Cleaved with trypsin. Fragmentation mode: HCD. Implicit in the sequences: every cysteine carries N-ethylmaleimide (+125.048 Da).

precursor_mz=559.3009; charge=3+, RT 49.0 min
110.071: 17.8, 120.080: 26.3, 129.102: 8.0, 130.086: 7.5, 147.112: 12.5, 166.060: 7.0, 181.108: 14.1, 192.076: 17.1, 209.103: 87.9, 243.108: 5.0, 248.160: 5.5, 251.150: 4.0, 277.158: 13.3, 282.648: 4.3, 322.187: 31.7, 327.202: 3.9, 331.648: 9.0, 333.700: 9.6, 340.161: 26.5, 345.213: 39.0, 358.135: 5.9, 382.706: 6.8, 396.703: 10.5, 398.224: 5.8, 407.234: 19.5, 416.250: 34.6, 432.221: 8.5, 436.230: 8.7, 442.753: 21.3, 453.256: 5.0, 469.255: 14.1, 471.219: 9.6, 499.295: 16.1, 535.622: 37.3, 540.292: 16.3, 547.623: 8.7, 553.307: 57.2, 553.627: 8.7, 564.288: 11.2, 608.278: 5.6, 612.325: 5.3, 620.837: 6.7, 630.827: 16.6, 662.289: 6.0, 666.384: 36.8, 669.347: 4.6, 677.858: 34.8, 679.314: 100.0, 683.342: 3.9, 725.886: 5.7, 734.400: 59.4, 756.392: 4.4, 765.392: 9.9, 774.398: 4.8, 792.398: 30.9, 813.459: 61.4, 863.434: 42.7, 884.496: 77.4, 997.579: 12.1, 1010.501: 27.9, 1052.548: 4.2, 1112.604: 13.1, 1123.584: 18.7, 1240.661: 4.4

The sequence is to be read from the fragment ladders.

The precursor is at m/z 559.3009, its charge is 3+, and its neutral mass is 1674.881 Da.

y ladder, starting at 19.018 for water plus a proton, read from the C-terminus:
y1 147.112: +128.094 = K
y2 248.160: +101.048 = T
y3 345.213: +97.053 = P
y4 416.250: +71.037 = A
y5 553.307: +137.057 = H
y7 813.459: +260.152 = tentatively F + L/I, order unknown
y8 884.496: +71.037 = A
y9 997.579: +113.083 = L/I
y10 1112.604: +115.025 = D
y11 1240.661: +128.057 = Q
Step from the final y ion to the whole peptide (MH+): 435.23 = a gap (residues unknown)

b ladder, starting at 1.007 for a proton, read from the N-terminus:
b2 209.103: +208.096 = tentatively A + H, order unknown
b3 322.187: +113.084 = L/I
b4 436.230: +114.043 = N
b5 564.288: +128.058 = Q
b6 679.314: +115.026 = D
b7 792.398: +113.084 = L/I
b8 863.434: +71.036 = A
b9 1010.501: +147.067 = F
b10 1123.584: +113.083 = L/I

Combined: {208.096}LNQDLAFLHAPTK. These steps give only the mass of each gap. Each L may be isoleucine.

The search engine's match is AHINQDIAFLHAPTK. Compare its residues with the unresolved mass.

- AH: calculated 208.096, observed 208.096
Calculated mass 1674.884 Da; observed 1674.881 Da.

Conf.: confident
Fragment ions:
110.071  imm(H)
120.080  imm(F)
129.102  y1-H2O
130.086  y1-NH3
147.112  y1
181.108  a2
209.103  b2
243.108  internal NQ
248.160  y2
251.150  internal HI
277.158  y5++
282.648  b5++
322.187  b3
327.202  y3-H2O
331.648  b6-NH3++
333.700  y6++
340.161  b6++
345.213  y3
358.135  internal NQD
396.703  b7++
398.224  y7-H2O++
407.234  y7++
416.250  y4
432.221  b8++
436.230  b4
442.753  y8++
469.255  internal AFLH
471.219  internal INQD
499.295  y9++
535.622  y14+++
553.307  y5
553.627  precursor-NH3+++
564.288  b5
612.325  y11-NH3++
620.837  y11++
630.827  b11++
662.289  b6-NH3
669.347  y12-NH3++
677.858  y12++
679.314  b6
725.886  y13-NH3++
734.400  y13++
756.392  b14-H2O++
765.392  b14++
792.398  b7
813.459  y7
863.434  b8
884.496  y8
997.579  y9
1010.501  b9
1112.604  y10
1123.584  b10
1240.661  y11